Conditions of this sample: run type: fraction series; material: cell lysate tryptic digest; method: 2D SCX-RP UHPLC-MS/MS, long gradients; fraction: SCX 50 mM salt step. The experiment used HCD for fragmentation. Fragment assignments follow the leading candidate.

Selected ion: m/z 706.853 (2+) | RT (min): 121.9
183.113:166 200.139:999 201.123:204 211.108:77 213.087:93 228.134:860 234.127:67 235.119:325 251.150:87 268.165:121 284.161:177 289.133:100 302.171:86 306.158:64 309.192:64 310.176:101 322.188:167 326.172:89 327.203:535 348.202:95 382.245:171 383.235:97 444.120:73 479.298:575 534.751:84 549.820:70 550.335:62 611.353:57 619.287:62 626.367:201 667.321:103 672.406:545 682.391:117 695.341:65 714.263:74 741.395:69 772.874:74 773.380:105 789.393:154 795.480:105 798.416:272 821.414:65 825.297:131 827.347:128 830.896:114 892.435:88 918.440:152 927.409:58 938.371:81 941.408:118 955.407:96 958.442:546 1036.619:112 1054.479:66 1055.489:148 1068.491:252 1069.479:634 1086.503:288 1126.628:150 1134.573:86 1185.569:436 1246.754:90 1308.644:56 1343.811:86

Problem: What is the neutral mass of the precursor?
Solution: 1411.691 Da, the result of (m/z minus 1.00728) times 2.

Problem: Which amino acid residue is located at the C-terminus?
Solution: Leucine or isoleucine (L/I).

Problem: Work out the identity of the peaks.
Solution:
y3	382.245
y4	479.298
y5	626.367
y6	741.395
y7	798.416
y8	958.442
y9	1086.503
y10	1185.569
b2	228.134
b3	327.203
y9-18	1068.491
y9-17	1069.479
y9-18^2	534.751
b2-17	211.108
b3-18	309.192
b3-17	310.176
a2	200.139
internal-PH	235.119
internal-HL	251.150
internal-PHL	348.202

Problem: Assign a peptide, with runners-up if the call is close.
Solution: NLVQC[+57.0215]GDFPHLL (near certain)

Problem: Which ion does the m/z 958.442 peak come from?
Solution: The peak at m/z 958.442 comes from y8, that is, the last 8 residues (CGDFPHLL), charge 1+.

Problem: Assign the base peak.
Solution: For m/z 200.139, the assignment is a2: the first 2 residues (NL), charge 1+, minus CO.

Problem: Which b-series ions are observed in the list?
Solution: b2 and b3.